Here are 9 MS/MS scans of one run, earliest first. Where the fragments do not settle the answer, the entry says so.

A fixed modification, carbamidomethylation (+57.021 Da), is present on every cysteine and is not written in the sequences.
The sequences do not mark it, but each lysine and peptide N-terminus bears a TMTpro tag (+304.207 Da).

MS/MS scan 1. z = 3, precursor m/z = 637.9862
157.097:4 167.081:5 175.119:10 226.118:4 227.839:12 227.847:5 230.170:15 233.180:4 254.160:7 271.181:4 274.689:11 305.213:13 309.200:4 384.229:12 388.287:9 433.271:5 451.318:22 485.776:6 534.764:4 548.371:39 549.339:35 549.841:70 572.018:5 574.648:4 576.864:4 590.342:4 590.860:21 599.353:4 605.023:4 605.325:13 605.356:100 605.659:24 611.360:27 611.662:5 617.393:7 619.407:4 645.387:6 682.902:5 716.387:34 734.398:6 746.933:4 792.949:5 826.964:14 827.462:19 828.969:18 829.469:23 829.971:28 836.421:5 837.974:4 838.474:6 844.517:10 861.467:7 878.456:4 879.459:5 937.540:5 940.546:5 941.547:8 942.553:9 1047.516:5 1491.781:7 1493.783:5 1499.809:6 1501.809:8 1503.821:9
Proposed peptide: QACTAQT(ph)PEPLRR
Confidence in the match: 60%
Lower-ranked matches: QACT(ph)AQTPEPLRR, 5%
The doubt is over which residue is modified.
Peak identities (top candidate):
157.097 4 unassigned
167.081 5 unassigned
175.119 10 y1
226.118 4 unassigned
227.839 12 unassigned
227.847 5 unassigned
230.170 15 unassigned
233.180 4 unassigned
254.160 7 unassigned
271.181 4 y4²⁺
274.689 11 unassigned
305.213 13 intact tag
309.200 4 unassigned
384.229 12 y6²⁺
388.287 9 unassigned
433.271 5 b1
451.318 22 unassigned
485.776 6 unassigned
534.764 4 unassigned
548.371 39 unassigned
549.339 35 unassigned
549.841 70 unassigned
572.018 5 unassigned
574.648 4 unassigned
576.864 4 unassigned
590.342 4 unassigned
590.860 21 unassigned
599.353 4 unassigned
605.023 4 unassigned
605.325 13 precursor-H3PO4³⁺
605.356 100 unassigned
605.659 24 precursor-H3PO4³⁺ isotope
611.360 27 unassigned
611.662 5 unassigned
617.393 7 unassigned
619.407 4 unassigned
645.387 6 unassigned
682.902 5 unassigned
716.387 34 unassigned
734.398 6 unassigned
746.933 4 unassigned
792.949 5 unassigned
826.964 14 unassigned
827.462 19 unassigned
828.969 18 unassigned
829.469 23 unassigned
829.971 28 unassigned
836.421 5 b5
837.974 4 unassigned
838.474 6 unassigned
844.517 10 unassigned
861.467 7 unassigned
878.456 4 unassigned
879.459 5 unassigned
937.540 5 unassigned
940.546 5 unassigned
941.547 8 unassigned
942.553 9 unassigned
1047.516 5 b7-H3PO4
1491.781 7 unassigned
1493.783 5 unassigned
1499.809 6 unassigned
1501.809 8 unassigned
1503.821 9 unassigned

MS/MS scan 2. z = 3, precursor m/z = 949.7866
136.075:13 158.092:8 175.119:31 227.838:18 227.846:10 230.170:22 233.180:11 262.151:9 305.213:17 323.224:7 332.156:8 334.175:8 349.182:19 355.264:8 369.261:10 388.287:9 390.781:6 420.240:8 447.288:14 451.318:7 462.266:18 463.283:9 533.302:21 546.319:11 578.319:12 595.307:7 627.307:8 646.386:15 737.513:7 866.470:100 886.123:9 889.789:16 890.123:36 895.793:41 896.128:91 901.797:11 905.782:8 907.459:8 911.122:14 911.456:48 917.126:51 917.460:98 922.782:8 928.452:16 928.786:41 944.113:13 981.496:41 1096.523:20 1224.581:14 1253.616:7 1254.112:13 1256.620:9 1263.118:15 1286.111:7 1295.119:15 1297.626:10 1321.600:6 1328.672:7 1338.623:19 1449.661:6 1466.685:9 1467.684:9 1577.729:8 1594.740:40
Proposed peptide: KSS(ph)M(ox)DGAQNQDDGYLALSSR
Confidence in the match: 70%
Lower-ranked matches: KS(ph)SM(ox)DGAQNQDDGYLALSSR, 25%
The doubt is over which residue is modified.
Protein's organism: Homo sapiens
Peak identities (top candidate):
136.075 13 immonium Y
158.092 8 y1-NH3
175.119 31 y1
227.838 18 unassigned
227.846 10 unassigned
230.170 22 unassigned
233.180 11 unassigned
262.151 9 y2
305.213 17 intact tag
323.224 7 unassigned
332.156 8 y3-NH3
334.175 8 int. GYL
349.182 19 y3
355.264 8 unassigned
369.261 10 b1²⁺
388.287 9 unassigned
390.781 6 unassigned
420.240 8 unassigned
447.288 14 b3-H3PO4²⁺
451.318 7 unassigned
462.266 18 y4
463.283 9 unassigned
533.302 21 y5
546.319 11 unassigned
578.319 12 b5-H3PO4²⁺
595.307 7 unassigned
627.307 8 b5²⁺
646.386 15 y6
737.513 7 b1
866.470 100 y8
886.123 9 unassigned
889.789 16 unassigned
890.123 36 unassigned
895.793 41 unassigned
896.128 91 unassigned
901.797 11 unassigned
905.782 8 unassigned
907.459 8 unassigned
911.122 14 unassigned
911.456 48 unassigned
917.126 51 precursor-H3PO4³⁺
917.460 98 precursor-H3PO4³⁺ isotope
922.782 8 unassigned
928.452 16 precursor-CH4SO³⁺
928.786 41 precursor-CH4SO³⁺ isotope
944.113 13 precursor-NH3³⁺
981.496 41 y9
1096.523 20 y10
1224.581 14 y11
1253.616 7 b5
1254.112 13 unassigned
1256.620 9 unassigned
1263.118 15 unassigned
1286.111 7 unassigned
1295.119 15 unassigned
1297.626 10 unassigned
1321.600 6 y12-NH3
1328.672 7 unassigned
1338.623 19 y12
1449.661 6 y13-NH3
1466.685 9 y13
1467.684 9 y13 isotope
1577.729 8 unassigned
1594.740 40 y15

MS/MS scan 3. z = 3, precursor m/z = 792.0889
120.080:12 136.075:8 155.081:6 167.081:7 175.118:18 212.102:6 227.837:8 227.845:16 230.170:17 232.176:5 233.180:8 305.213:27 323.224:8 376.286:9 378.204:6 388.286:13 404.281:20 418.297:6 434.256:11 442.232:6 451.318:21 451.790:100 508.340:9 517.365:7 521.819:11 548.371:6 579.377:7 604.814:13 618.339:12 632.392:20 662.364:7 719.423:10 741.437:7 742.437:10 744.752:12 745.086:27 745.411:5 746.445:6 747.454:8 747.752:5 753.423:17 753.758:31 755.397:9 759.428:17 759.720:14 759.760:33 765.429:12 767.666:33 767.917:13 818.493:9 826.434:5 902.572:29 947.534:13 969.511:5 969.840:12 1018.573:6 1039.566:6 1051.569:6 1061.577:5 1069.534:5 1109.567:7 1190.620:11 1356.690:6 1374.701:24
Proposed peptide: VLDSVEAGDTT(ph)PPTKR
Confidence in the match: 90%
Lower-ranked matches: VLDSVEAGDT(ph)TPPTKR, 10%
The doubt is over which residue is modified.
Mods: phosphorylation on T11
Elemental formula: C87[13C]14H171N22[15N]4O36P
Calculated monoisotopic mass: 2373.2438 Da
Share of listed intensity explained: 42%
Protein's organism: Homo sapiens
Peak identities (top candidate):
120.080 12 unassigned
136.075 8 unassigned
155.081 6 unassigned
167.081 7 unassigned
175.118 18 y1
212.102 6 unassigned
227.837 8 unassigned
227.845 16 unassigned
230.170 17 unassigned
232.176 5 unassigned
233.180 8 unassigned
305.213 27 intact tag
323.224 8 unassigned
376.286 9 a1
378.204 6 unassigned
388.286 13 unassigned
404.281 20 b1
418.297 6 unassigned
434.256 11 unassigned
442.232 6 unassigned
451.318 21 unassigned
451.790 100 y5²⁺
508.340 9 unassigned
517.365 7 b2
521.819 11 unassigned
548.371 6 unassigned
579.377 7 unassigned
604.814 13 unassigned
618.339 12 unassigned
632.392 20 b3
662.364 7 unassigned
719.423 10 b4
741.437 7 unassigned
742.437 10 unassigned
744.752 12 unassigned
745.086 27 unassigned
745.411 5 unassigned
746.445 6 unassigned
747.454 8 unassigned
747.752 5 unassigned
753.423 17 unassigned
753.758 31 unassigned
755.397 9 unassigned
759.428 17 precursor-H3PO4³⁺
759.720 14 unassigned
759.760 33 precursor-H3PO4³⁺ isotope
765.429 12 unassigned
767.666 33 unassigned
767.917 13 unassigned
818.493 9 b5
826.434 5 unassigned
902.572 29 y5
947.534 13 b6
969.511 5 unassigned
969.840 12 unassigned
1018.573 6 b7
1039.566 6 unassigned
1051.569 6 unassigned
1061.577 5 unassigned
1069.534 5 unassigned
1109.567 7 unassigned
1190.620 11 b9
1356.690 6 y9
1374.701 24 b11-H3PO4

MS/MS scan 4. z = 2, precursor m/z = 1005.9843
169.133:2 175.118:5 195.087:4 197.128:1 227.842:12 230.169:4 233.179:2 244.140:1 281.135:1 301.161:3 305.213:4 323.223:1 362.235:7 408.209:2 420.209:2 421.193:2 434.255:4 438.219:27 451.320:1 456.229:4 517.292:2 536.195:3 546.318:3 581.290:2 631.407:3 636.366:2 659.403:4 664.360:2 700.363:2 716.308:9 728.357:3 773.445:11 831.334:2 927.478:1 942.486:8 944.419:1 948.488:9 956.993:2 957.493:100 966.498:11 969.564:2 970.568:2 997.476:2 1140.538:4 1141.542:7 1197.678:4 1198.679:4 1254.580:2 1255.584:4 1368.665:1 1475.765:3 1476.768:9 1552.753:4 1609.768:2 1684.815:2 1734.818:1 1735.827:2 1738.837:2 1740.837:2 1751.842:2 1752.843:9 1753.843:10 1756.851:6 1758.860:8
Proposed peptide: GPSLNPVLDYDHGS(ph)R
Confidence in the match: 99%
Lower-ranked matches: n/a
Mods: phosphorylation on S14
Elemental formula: C78[13C]7H133N22[15N]2O30P
Calculated monoisotopic mass: 2009.9533 Da
Share of listed intensity explained: 29%
Protein's organism: Homo sapiens
Peak identities:
169.133 2 unassigned
175.118 5 y1
195.087 4 unassigned
197.128 1 unassigned
227.842 12 unassigned
230.169 4 unassigned
233.179 2 unassigned
244.140 1 y2-H3PO4
281.135 1 unassigned
301.161 3 y3-H3PO4
305.213 4 intact tag
323.223 1 unassigned
362.235 7 b1
408.209 2 unassigned
420.209 2 unassigned
421.193 2 unassigned
434.255 4 unassigned
438.219 27 y4-H3PO4
451.320 1 unassigned
456.229 4 unassigned
517.292 2 unassigned
536.195 3 y4
546.318 3 b3
581.290 2 unassigned
631.407 3 a4
636.366 2 unassigned
659.403 4 b4
664.360 2 unassigned
700.363 2 unassigned
716.308 9 y6-H3PO4
728.357 3 unassigned
773.445 11 b5
831.334 2 y7-H3PO4
927.478 1 unassigned
942.486 8 unassigned
944.419 1 y8-H3PO4
948.488 9 unassigned
956.993 2 precursor-H3PO4²⁺
957.493 100 unassigned
966.498 11 unassigned
969.564 2 b7
970.568 2 b7 isotope
997.476 2 precursor-NH3²⁺
1140.538 4 y10-H3PO4
1141.542 7 unassigned
1197.678 4 b9
1198.679 4 b9 isotope
1254.580 2 y11-H3PO4
1255.584 4 unassigned
1368.665 1 unassigned
1475.765 3 b11
1476.768 9 unassigned
1552.753 4 unassigned
1609.768 2 unassigned
1684.815 2 unassigned
1734.818 1 unassigned
1735.827 2 unassigned
1738.837 2 unassigned
1740.837 2 unassigned
1751.842 2 unassigned
1752.843 9 unassigned
1753.843 10 unassigned
1756.851 6 unassigned
1758.860 8 unassigned

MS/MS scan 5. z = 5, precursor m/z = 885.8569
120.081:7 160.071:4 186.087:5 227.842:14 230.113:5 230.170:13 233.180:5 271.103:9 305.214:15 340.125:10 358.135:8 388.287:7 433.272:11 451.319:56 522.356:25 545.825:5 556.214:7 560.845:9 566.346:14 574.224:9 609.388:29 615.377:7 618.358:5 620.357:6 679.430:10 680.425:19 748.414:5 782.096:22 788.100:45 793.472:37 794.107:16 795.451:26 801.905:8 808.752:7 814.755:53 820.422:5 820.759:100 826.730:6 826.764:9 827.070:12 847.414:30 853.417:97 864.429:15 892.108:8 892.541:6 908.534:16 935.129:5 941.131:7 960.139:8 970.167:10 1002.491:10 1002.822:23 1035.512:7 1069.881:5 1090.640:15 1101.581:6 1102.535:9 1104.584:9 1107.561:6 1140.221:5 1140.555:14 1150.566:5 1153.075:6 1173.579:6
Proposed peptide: SLDGAAAVDSADRS(ph)PRPTSAPAITQGQVAEGGVLDASAK
Confidence in the match: 60%
Lower-ranked matches: SLDGAAAVDS(ph)ADRSPRPTSAPAITQGQVAEGGVLDASAK, 20%
The doubt is over which residue is modified.
Peak identities (top candidate):
120.081 7 unassigned
160.071 4 unassigned
186.087 5 unassigned
227.842 14 unassigned
230.113 5 int. ASA
230.170 13 unassigned
233.180 5 unassigned
271.103 9 unassigned
305.214 15 intact tag
340.125 10 unassigned
358.135 8 unassigned
388.287 7 unassigned
433.272 11 unassigned
451.319 56 y1
522.356 25 y2
545.825 5 unassigned
556.214 7 unassigned
560.845 9 unassigned
566.346 14 unassigned
574.224 9 unassigned
609.388 29 y3
615.377 7 unassigned
618.358 5 unassigned
620.357 6 b3
679.430 10 unassigned
680.425 19 y4
748.414 5 b5
782.096 22 unassigned
788.100 45 unassigned
793.472 37 unassigned
794.107 16 unassigned
795.451 26 y5
801.905 8 b14-H3PO4²⁺
808.752 7 unassigned
814.755 53 unassigned
820.422 5 unassigned
820.759 100 unassigned
826.730 6 b22³⁺
826.764 9 unassigned
827.070 12 b22³⁺ isotope
847.414 30 unassigned
853.417 97 unassigned
864.429 15 b23³⁺
892.108 8 unassigned
892.541 6 unassigned
908.534 16 y6
935.129 5 unassigned
941.131 7 unassigned
960.139 8 unassigned
970.167 10 unassigned
1002.491 10 b27³⁺
1002.822 23 b27³⁺ isotope
1035.512 7 b28³⁺
1069.881 5 unassigned
1090.640 15 unassigned
1101.581 6 unassigned
1102.535 9 unassigned
1104.584 9 b9
1107.561 6 unassigned
1140.221 5 b32³⁺
1140.555 14 b32³⁺ isotope
1150.566 5 unassigned
1153.075 6 unassigned
1173.579 6 unassigned

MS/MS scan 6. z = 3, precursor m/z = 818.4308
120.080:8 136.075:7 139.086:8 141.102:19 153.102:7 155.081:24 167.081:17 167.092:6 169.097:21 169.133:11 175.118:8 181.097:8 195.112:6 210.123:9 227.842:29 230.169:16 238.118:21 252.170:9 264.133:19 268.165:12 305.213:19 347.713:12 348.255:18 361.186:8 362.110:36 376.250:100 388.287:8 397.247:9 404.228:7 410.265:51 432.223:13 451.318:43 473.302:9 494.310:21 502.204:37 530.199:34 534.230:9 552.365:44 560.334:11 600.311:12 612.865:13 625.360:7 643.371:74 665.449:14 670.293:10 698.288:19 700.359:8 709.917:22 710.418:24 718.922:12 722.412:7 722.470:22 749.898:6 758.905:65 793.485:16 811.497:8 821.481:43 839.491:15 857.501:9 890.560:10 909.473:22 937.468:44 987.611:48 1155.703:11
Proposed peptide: APST(ph)PVPPS(ph)PAPAPGLTK
Confidence in the match: 98%
Lower-ranked matches: n/a
Mods: phosphorylation on T4 and phosphorylation on S9
Elemental formula: C93[13C]14H177N21[15N]4O35P2
Calculated monoisotopic mass: 2452.2665 Da
Share of listed intensity explained: 66%
Protein's organism: Homo sapiens
Peak identities:
120.080 8 unassigned
136.075 7 unassigned
139.086 8 unassigned
141.102 19 int. PA-CO
153.102 7 unassigned
155.081 24 int. PG
167.081 17 unassigned
167.092 6 unassigned
169.097 21 int. PA
169.133 11 unassigned
175.118 8 unassigned
181.097 8 unassigned
195.112 6 int. PP
210.123 9 unassigned
227.842 29 unassigned
230.169 16 unassigned
238.118 21 unassigned
252.170 9 unassigned
264.133 19 unassigned
268.165 12 int. PGL
305.213 19 intact tag
347.713 12 unassigned
348.255 18 a1
361.186 8 unassigned
362.110 36 int. PPS(ph)
376.250 100 b1
388.287 8 unassigned
397.247 9 unassigned
404.228 7 unassigned
410.265 51 y5²⁺
432.223 13 unassigned
451.318 43 y1
473.302 9 b2
494.310 21 y7²⁺
502.204 37 unassigned
530.199 34 int. PPS(ph)PA
534.230 9 unassigned
552.365 44 y2
560.334 11 b3
600.311 12 unassigned
612.865 13 y10-H3PO4²⁺
625.360 7 unassigned
643.371 74 b4-H3PO4
665.449 14 y3
670.293 10 unassigned
698.288 19 unassigned
700.359 8 unassigned
709.917 22 y12-H3PO4²⁺
710.418 24 y12-H3PO4²⁺ isotope
718.922 12 unassigned
722.412 7 unassigned
722.470 22 y4
749.898 6 y12-H2O²⁺
758.905 65 y12²⁺
793.485 16 unassigned
811.497 8 unassigned
821.481 43 unassigned
839.491 15 b6-H3PO4
857.501 9 unassigned
890.560 10 y6
909.473 22 a6
937.468 44 b6
987.611 48 y7
1155.703 11 y9

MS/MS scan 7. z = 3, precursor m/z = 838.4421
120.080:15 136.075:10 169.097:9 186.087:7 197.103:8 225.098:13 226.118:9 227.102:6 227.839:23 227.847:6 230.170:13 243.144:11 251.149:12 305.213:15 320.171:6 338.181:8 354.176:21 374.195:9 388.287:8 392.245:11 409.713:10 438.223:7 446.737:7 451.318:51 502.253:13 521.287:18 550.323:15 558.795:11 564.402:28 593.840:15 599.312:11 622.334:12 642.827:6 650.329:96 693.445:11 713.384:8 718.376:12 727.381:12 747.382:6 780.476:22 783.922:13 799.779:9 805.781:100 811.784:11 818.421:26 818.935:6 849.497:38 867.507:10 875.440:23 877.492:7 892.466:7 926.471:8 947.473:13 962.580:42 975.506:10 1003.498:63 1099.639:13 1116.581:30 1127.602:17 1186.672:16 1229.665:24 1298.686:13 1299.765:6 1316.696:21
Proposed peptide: SEEPAGQILSHLS(ph)SELK
Confidence in the match: 95%
Lower-ranked matches: n/a
Mods: phosphorylation on S13
Elemental formula: C94[13C]14H180N23[15N]4O38P
Calculated monoisotopic mass: 2512.3071 Da
Share of listed intensity explained: 81%
Protein's organism: Homo sapiens
Peak identities:
120.080 15 unassigned
136.075 10 unassigned
169.097 9 int. PA
186.087 7 int. GQ
197.103 8 int. SH-CO
225.098 13 int. SH
226.118 9 int. PAG
227.102 6 int. EP
227.839 23 unassigned
227.847 6 unassigned
230.170 13 unassigned
243.144 11 unassigned
251.149 12 int. HL
305.213 15 intact tag
320.171 6 int. LSH-H2O
338.181 8 int. LSH
354.176 21 int. PAGQ
374.195 9 unassigned
388.287 8 unassigned
392.245 11 b1
409.713 10 unassigned
438.223 7 unassigned
446.737 7 unassigned
451.318 51 y1
502.253 13 unassigned
521.287 18 b2
550.323 15 y7-H3PO4²⁺
558.795 11 unassigned
564.402 28 y2
593.840 15 y8-H3PO4²⁺
599.312 11 y7²⁺
622.334 12 a3
642.827 6 y8²⁺
650.329 96 b3
693.445 11 y3
713.384 8 unassigned
718.376 12 b11-H2O²⁺
727.381 12 b11²⁺
747.382 6 b4
780.476 22 y4
783.922 13 b12²⁺
799.779 9 unassigned
805.781 100 precursor-H3PO4³⁺
811.784 11 unassigned
818.421 26 b5
818.935 6 unassigned
849.497 38 y5-H3PO4
867.507 10 unassigned
875.440 23 b6
877.492 7 unassigned
892.466 7 unassigned
926.471 8 b15-H3PO4²⁺
947.473 13 y5
962.580 42 y6-H3PO4
975.506 10 a7
1003.498 63 b7
1099.639 13 y7-H3PO4
1116.581 30 b8
1127.602 17 unassigned
1186.672 16 y8-H3PO4
1229.665 24 b9
1298.686 13 b10-H2O
1299.765 6 y9-H3PO4
1316.696 21 b10

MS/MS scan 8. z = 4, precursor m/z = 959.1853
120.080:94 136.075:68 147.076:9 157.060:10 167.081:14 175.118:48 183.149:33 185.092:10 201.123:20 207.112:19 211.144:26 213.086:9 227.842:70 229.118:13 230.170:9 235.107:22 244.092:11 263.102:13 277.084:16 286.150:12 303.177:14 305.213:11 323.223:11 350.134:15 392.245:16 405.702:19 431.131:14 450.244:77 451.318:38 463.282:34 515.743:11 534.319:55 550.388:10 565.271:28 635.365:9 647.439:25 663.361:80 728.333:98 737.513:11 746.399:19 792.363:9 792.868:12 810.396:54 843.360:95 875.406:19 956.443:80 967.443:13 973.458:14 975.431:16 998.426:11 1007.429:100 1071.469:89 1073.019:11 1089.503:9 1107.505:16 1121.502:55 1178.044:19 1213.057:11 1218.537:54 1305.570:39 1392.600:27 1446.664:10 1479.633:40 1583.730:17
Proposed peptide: SAAEM(ox)YGSVTEHPS(ph)PSPLLSSSFDLDYDFQR
Confidence in the match: 80%
Lower-ranked matches: SAAEM(ox)YGSVTEHPSPS(ph)PLLSSSFDLDYDFQR, 15%
The doubt is over which residue is modified.
Protein's organism: Homo sapiens
Peak identities (top candidate):
120.080 94 immonium F
136.075 68 immonium Y
147.076 9 unassigned
157.060 10 unassigned
167.081 14 int. PS-H2O
175.118 48 y1
183.149 33 int. PL-CO
185.092 10 int. PS
201.123 20 int. VT
207.112 19 int. SF-CO
211.144 26 int. PL
213.086 9 unassigned
227.842 70 unassigned
229.118 13 int. DL
230.170 9 unassigned
235.107 22 int. SF
244.092 11 unassigned
263.102 13 int. FD
277.084 16 int. EM(ox)
286.150 12 y2-NH3
303.177 14 y2
305.213 11 intact tag
323.223 11 unassigned
350.134 15 int. SFD
392.245 16 b1
405.702 19 unassigned
431.131 14 unassigned
450.244 77 y3
451.318 38 unassigned
463.282 34 b2
515.743 11 unassigned
534.319 55 b3
550.388 10 unassigned
565.271 28 y4
635.365 9 a4
647.439 25 unassigned
663.361 80 b4
728.333 98 y5
737.513 11 unassigned
746.399 19 b5-CH4SO
792.363 9 b12²⁺
792.868 12 b12²⁺ isotope
810.396 54 b5
843.360 95 y6
875.406 19 b14-H3PO4²⁺
956.443 80 y7
967.443 13 b16-H3PO4²⁺
973.458 14 b6
975.431 16 unassigned
998.426 11 unassigned
1007.429 100 b16-H2O²⁺
1071.469 89 y8
1073.019 11 unassigned
1089.503 9 unassigned
1107.505 16 unassigned
1121.502 55 b18²⁺
1178.044 19 b19²⁺
1213.057 11 unassigned
1218.537 54 y9
1305.570 39 y10
1392.600 27 y11
1446.664 10 b11
1479.633 40 y12
1583.730 17 b12

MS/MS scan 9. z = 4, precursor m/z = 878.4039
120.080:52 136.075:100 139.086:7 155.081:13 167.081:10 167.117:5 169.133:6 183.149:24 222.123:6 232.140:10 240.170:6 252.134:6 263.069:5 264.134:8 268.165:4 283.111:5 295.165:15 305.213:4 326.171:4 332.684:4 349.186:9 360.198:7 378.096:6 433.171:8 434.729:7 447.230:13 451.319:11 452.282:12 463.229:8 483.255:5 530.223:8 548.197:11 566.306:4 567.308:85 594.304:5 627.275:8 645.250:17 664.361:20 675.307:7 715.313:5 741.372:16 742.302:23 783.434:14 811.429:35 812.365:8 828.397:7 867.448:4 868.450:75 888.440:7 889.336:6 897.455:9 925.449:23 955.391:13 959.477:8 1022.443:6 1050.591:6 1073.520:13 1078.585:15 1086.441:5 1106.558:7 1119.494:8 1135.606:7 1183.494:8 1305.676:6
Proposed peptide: FDPFGPIGTS(ph)PPGPNPDHLPPPGYDDM(ox)YL
Confidence in the match: 75%
Lower-ranked matches: FDPFGPIGT(ph)SPPGPNPDHLPPPGYDDM(ox)YL, 10%
The doubt is over which residue is modified.
Protein's organism: Homo sapiens
Peak identities (top candidate):
120.080 52 immonium F
136.075 100 immonium Y
139.086 7 unassigned
155.081 13 int. GP
167.081 10 unassigned
167.117 5 unassigned
169.133 6 unassigned
183.149 24 unassigned
222.123 6 unassigned
232.140 10 unassigned
240.170 6 unassigned
252.134 6 int. PPG
263.069 5 int. DM(ox)
264.134 8 unassigned
268.165 4 int. GPI
283.111 5 unassigned
295.165 15 y2
305.213 4 intact tag
326.171 4 unassigned
332.684 4 unassigned
349.186 9 int. PPGP
360.198 7 unassigned
378.096 6 int. DDM(ox)
433.171 8 int. PGYD
434.729 7 unassigned
447.230 13 unassigned
451.319 11 unassigned
452.282 12 b1
463.229 8 int. PDHL
483.255 5 unassigned
530.223 8 int. PPGYD
548.197 11 int. PGYDD
566.306 4 unassigned
567.308 85 b2
594.304 5 unassigned
627.275 8 int. PPPGYD
645.250 17 int. PPGYDD
664.361 20 b3
675.307 7 unassigned
715.313 5 unassigned
741.372 16 unassigned
742.302 23 unassigned
783.434 14 a4
811.429 35 b4
812.365 8 unassigned
828.397 7 unassigned
867.448 4 unassigned
868.450 75 b5
888.440 7 unassigned
889.336 6 unassigned
897.455 9 unassigned
925.449 23 unassigned
955.391 13 unassigned
959.477 8 unassigned
1022.443 6 y9-CH4SO
1050.591 6 a7
1073.520 13 unassigned
1078.585 15 b7
1086.441 5 y9
1106.558 7 unassigned
1119.494 8 y10-CH4SO
1135.606 7 b8
1183.494 8 y10
1305.676 6 b10-H3PO4

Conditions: organism=Homo sapiens. Recorded for this sample: method: TMTpro 18-plex, Orbitrap HCD MS2. Proteins were subjected to digestion with trypsin. Fragmentation: HCD.